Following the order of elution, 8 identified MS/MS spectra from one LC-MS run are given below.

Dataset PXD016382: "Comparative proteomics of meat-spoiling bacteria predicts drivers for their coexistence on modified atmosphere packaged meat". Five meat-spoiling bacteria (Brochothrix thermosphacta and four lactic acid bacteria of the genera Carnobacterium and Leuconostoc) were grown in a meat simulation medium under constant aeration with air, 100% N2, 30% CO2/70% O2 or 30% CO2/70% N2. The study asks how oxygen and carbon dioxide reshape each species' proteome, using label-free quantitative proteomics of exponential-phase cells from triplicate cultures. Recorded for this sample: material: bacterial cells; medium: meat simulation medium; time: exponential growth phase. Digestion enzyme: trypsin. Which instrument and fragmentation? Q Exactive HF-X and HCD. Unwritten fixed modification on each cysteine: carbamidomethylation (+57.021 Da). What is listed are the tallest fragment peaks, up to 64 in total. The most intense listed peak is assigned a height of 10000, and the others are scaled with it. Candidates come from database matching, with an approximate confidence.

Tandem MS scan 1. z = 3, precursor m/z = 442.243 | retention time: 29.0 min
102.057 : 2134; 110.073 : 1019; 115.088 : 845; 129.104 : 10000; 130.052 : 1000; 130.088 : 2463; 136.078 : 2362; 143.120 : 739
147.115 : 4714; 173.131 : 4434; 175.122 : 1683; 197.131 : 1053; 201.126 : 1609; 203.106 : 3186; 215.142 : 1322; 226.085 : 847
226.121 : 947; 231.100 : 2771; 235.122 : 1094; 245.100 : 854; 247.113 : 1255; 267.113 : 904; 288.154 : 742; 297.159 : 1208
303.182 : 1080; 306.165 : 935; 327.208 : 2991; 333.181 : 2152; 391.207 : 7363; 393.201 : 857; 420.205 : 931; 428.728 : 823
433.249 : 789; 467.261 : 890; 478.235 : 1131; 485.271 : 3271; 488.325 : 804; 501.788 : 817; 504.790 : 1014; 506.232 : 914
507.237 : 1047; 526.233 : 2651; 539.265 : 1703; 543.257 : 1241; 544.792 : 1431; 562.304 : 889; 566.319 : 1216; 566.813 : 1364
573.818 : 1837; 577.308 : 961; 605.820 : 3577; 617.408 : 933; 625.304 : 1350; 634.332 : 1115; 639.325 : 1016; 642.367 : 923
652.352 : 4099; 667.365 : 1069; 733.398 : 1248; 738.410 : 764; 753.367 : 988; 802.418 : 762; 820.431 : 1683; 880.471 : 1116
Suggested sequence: LSDKFVKDPM(+15.99)K at M+1
Est. probability: 0.95
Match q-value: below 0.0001
Assignments:
ion	m/z
y1-H2O	129.104
y1-NH3	130.088
y1	147.115
a2	173.131
b2	201.126
y3-CH4SO	327.208
y3	391.207
b8 2+	467.261
internal SDKF	478.235
y8 2+	504.790
y4	506.232
y4 iso1	507.237
y9 2+	562.304
y10-CH4SO 2+	573.818
y10 2+	605.820
y5	634.332
y6	733.398
y7	880.471

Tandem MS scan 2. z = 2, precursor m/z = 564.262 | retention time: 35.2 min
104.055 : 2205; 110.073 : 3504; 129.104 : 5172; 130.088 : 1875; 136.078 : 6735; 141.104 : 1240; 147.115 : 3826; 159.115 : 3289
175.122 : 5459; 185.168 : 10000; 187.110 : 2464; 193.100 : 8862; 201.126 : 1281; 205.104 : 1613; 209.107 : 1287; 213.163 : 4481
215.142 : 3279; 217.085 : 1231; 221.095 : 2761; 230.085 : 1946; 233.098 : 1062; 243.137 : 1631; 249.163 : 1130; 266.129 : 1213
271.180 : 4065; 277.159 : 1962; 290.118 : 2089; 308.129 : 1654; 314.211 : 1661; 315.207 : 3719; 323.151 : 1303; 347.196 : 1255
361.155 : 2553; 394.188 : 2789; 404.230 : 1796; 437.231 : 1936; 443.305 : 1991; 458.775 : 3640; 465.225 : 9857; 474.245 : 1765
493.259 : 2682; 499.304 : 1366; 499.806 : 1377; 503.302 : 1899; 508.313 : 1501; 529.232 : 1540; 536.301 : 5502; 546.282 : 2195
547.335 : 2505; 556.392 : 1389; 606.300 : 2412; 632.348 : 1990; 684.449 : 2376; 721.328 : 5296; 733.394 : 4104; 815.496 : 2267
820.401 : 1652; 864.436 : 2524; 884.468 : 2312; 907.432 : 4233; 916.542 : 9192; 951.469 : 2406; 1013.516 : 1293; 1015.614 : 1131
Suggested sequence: GYSVDGAMAEK
Est. probability: 0.99
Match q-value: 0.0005
Termini: one end was not made by the enzyme
Assignments:
ion	m/z
imm(M)	104.055
y1-H2O	129.104
y1-NH3	130.088
imm(Y)	136.078
y1	147.115
a2	193.100
b2	221.095
b3-H2O	290.118
b3	308.129
y3	347.196
y6	606.300
y7	721.328
y8	820.401
y9	907.432

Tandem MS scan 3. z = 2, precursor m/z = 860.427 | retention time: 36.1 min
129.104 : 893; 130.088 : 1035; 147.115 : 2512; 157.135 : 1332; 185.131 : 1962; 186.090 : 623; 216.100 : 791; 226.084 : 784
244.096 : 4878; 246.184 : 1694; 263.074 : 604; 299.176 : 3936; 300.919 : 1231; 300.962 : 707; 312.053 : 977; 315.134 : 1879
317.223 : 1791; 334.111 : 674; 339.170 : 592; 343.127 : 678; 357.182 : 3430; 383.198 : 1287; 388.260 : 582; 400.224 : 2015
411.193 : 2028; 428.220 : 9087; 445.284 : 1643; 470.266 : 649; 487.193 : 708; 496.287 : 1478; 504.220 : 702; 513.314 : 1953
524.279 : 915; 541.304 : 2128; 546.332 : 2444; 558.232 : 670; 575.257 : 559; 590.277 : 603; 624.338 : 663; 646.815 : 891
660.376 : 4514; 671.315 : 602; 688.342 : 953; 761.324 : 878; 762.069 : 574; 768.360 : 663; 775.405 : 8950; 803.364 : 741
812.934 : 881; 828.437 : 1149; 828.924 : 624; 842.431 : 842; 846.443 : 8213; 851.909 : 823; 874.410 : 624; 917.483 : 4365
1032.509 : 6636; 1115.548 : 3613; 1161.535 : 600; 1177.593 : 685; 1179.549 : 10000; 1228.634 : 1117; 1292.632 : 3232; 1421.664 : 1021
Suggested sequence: LANEIM(+15.99)DAAN(+0.98)NTGAAVK
Est. probability: 0.95
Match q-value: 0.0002
Assignments:
ion	m/z
y1-H2O	129.104
y1-NH3	130.088
y1	147.115
a2	157.135
b2	185.131
internal AN	186.090
internal NT	216.100
internal NE-H2O	226.084
internal NE	244.096
y2	246.184
internal M(+15.99)D	263.074
b3	299.176
internal ANE	315.134
y3	317.223
internal M(+15.99)DA	334.111
internal NEI-H2O	339.170
internal NEI	357.182
y4	388.260
a4	400.224
b4-NH3	411.193
b4	428.220
y5	445.284
internal NEIM(+15.99)	504.220
a5	513.314
b5-NH3	524.279
b5	541.304
y6	546.332
y12 2+	590.277
y13 2+	646.815
y7	660.376
b6-NH3	671.315
b6	688.342
y15 2+	768.360
y8	775.405
b7	803.364
y9-H2O	828.437
y9	846.443
precursor-NH3 2+	851.909
b8	874.410
y10	917.483
y11	1032.509
y12-CH4SO	1115.548
y12-H2O	1161.535
y12	1179.549
y13-CH4SO	1228.634
y13	1292.632
y14	1421.664

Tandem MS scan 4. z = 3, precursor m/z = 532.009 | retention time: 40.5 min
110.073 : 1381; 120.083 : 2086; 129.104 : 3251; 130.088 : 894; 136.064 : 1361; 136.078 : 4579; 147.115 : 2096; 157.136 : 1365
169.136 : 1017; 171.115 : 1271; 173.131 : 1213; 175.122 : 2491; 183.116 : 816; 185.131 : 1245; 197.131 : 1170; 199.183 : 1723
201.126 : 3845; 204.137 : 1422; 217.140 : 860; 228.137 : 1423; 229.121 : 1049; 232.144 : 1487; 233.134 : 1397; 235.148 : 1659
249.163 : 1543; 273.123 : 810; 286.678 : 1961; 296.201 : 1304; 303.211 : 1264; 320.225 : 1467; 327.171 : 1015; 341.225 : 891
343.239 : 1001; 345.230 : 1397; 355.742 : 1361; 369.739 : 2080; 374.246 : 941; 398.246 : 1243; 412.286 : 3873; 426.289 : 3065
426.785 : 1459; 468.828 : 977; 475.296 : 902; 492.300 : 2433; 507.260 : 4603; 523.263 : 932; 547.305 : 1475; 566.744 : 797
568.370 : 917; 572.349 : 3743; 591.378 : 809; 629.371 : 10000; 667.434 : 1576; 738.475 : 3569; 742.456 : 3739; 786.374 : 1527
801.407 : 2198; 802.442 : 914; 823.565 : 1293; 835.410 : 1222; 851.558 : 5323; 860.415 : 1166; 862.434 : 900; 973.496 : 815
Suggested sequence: SKRPVVALIGPTAVGK at M+1
Est. probability: 0.99
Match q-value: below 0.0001
Assignments:
ion	m/z
y1-H2O	129.104
y1-NH3	130.088
y1	147.115
y2	204.137
internal AVG	228.137
b4 2+	235.148
y6 2+	286.678
internal PVV	296.201
internal GPTA	327.171
b7 2+	369.739
y4	374.246
y5	475.296
b5	568.370
y6	572.349
y7	629.371
b6	667.434
b7	738.475
y8	742.456
a8	823.565
b8	851.558

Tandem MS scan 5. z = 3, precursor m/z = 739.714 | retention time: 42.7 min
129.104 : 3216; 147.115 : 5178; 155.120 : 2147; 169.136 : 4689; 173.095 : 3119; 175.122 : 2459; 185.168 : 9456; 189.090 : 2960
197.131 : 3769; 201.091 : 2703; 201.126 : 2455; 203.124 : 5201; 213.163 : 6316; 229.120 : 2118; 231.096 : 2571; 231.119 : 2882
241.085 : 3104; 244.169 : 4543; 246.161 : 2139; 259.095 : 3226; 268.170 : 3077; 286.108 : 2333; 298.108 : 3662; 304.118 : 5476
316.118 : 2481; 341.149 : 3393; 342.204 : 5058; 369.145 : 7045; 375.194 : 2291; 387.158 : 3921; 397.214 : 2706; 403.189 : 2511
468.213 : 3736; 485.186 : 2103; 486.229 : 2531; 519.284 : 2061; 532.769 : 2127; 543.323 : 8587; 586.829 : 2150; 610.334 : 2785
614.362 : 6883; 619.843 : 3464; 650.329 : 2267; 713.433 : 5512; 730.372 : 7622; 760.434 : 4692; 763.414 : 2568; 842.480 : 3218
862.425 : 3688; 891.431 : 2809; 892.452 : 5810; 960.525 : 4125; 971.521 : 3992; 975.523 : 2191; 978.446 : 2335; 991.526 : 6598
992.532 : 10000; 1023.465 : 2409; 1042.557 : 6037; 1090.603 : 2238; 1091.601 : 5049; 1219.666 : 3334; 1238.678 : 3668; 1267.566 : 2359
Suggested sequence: TSDVSTSAQTPVAEEVAPVAEK at M+1
Est. probability: 0.90
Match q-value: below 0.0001
Assignments:
ion	m/z
y1-H2O	129.104
y1	147.115
b2	189.090
internal PVA	268.170
b3-H2O	286.108
b3	304.118
a4	375.194
internal PVAE	397.214
b4	403.189
y5	543.323
y6	614.362
y12 2+	619.843
y7	713.433
y8	842.480
y9	971.521
b10	978.446
y10	1042.557
y12	1238.678

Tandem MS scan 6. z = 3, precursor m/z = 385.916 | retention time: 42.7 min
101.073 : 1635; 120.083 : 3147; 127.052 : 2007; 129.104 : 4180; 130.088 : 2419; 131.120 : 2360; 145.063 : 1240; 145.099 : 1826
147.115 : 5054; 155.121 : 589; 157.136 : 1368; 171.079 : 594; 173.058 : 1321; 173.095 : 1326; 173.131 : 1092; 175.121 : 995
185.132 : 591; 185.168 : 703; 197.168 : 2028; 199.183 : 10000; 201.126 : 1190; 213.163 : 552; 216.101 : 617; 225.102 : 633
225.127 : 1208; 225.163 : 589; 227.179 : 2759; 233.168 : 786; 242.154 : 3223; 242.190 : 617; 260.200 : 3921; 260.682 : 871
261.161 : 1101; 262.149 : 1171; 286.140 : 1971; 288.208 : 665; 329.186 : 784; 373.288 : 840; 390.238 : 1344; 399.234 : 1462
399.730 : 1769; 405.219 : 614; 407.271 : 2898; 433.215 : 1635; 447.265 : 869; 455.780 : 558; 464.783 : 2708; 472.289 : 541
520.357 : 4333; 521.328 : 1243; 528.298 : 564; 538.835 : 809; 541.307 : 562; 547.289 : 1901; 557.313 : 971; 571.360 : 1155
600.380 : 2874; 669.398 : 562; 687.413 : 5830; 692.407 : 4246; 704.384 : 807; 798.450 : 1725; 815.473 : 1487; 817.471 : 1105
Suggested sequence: LLLQSPLKDK at M+1
Est. probability: 0.99
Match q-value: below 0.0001
Assignments:
ion	m/z
imm(Q)	101.073
y1-H2O	129.104
y1-NH3	130.088
y1	147.115
a2	199.183
b2	227.179
internal LQS	329.186
y3	390.238
y7-H2O 2+	399.234
y7-NH3 2+	399.730
y8-H2O 2+	455.780
y8 2+	464.783
y9 2+	521.328
y5	600.380
y6-H2O	669.398
y6	687.413
y7-NH3	798.450
y7	815.473

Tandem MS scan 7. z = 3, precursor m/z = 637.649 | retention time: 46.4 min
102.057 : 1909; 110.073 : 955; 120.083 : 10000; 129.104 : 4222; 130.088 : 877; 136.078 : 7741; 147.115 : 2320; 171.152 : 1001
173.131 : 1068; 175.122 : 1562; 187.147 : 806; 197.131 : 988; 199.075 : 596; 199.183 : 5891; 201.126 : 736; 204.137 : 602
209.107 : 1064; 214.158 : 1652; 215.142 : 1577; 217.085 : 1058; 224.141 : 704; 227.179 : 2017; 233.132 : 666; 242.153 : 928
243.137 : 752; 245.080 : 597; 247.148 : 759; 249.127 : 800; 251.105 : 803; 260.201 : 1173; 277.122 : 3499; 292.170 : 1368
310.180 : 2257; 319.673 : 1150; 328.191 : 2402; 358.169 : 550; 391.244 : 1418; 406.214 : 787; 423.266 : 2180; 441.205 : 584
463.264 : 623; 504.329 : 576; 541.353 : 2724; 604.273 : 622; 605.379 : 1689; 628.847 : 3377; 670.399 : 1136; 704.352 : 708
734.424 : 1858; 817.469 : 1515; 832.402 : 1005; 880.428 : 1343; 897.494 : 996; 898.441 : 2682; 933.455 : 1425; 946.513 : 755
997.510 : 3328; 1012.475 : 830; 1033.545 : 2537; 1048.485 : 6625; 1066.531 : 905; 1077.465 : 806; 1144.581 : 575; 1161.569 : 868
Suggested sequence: YKNPYSGSDYETIMLK at M+2
Est. probability: 0.98
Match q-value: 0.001
Assignments:
ion	m/z
imm(E)	102.057
y1-H2O	129.104
y1-NH3	130.088
imm(Y)	136.078
y1	147.115
y2	260.201
b2	292.170
y3	391.244
b3	406.214
y4	504.329
y5	605.379
y6	734.424
y7	897.494

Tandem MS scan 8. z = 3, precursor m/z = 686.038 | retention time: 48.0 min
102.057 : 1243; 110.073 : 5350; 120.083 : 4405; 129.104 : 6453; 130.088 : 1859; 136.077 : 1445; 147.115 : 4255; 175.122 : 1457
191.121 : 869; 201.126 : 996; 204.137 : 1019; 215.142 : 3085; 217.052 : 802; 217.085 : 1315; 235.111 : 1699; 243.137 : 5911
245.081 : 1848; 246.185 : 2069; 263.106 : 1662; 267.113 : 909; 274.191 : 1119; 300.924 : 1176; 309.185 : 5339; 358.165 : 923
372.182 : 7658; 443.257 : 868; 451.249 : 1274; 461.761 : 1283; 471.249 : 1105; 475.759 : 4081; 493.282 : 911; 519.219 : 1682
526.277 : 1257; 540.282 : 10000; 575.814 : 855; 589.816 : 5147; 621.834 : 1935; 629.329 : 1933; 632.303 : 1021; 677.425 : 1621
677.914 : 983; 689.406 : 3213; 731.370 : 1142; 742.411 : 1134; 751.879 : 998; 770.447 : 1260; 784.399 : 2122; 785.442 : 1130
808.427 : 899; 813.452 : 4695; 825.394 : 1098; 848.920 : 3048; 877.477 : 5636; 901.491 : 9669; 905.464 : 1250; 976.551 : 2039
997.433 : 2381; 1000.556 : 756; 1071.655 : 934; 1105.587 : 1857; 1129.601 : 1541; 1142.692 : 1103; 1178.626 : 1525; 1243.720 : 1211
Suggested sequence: RGAVGGMLAHEVPYEELVK at M+1
Est. probability: 0.99
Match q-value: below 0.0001
Assignments:
ion	m/z
imm(E)	102.057
imm(H)	110.073
y1-H2O	129.104
y1-NH3	130.088
imm(Y)	136.077
y1	147.115
internal EL-CO	215.142
internal EL	243.137
y2	246.185
internal HE	267.113
y5 2+	309.185
internal EEL	372.182
internal EELV	471.249
b10 2+	475.759
internal PYEE	519.219
b11 2+	540.282
b12 2+	589.816
y10 2+	621.834
b7	629.329
internal PYEEL	632.303
internal PYEELV	731.370
b8	742.411
b15 2+	784.399
b9	813.452
b16 2+	848.920
y7	877.477
b17 2+	905.464
y8	976.551
y9	1105.587
b12	1178.626